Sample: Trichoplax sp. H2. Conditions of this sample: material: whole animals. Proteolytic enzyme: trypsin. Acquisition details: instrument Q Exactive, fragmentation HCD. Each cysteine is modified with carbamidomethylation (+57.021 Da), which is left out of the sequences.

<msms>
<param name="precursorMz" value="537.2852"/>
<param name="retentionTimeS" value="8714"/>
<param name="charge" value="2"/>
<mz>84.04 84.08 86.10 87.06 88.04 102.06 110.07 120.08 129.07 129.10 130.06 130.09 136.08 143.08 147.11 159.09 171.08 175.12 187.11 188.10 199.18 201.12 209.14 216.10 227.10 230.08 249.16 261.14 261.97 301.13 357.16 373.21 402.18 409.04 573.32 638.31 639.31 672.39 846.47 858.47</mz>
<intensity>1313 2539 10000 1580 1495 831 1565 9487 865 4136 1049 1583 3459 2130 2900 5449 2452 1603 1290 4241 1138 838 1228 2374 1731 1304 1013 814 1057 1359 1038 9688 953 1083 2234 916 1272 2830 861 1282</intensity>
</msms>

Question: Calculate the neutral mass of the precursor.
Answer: The value is 1072.556 Da, the product of (m/z − 1.00728) and 2.

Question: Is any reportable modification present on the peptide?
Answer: Modifications to report: none.

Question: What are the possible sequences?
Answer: NTWVSIPEK (very high)

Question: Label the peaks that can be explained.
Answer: 84.04 (imm E-H2O), 84.08 (imm K-NH3), 86.10 (imm L/I), 87.06 (a1), 102.06 (imm E), 129.10 (y1-H2O), 130.09 (y1-NH3), 147.11 (y1), 159.09 (imm W), 187.11 (internal VS), 188.10 (a2), 201.12 (internal SI), 216.10 (b2), 227.10 (internal PE), 373.21 (y3), 402.18 (b3), 573.32 (y5), 672.39 (y6), 858.47 (y7)

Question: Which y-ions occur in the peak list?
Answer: y1, y3, y5, y6 and y7.

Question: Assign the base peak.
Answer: You are looking at imm L/I at m/z 86.10, which corresponds to the immonium ion of leucine or isoleucine.

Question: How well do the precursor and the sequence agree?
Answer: Calculation gives m/z 537.2849, hence an error of +0.5 ppm.

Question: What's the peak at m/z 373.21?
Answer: For m/z 373.21, the assignment is y3: the last 3 residues (PEK), charge 1+.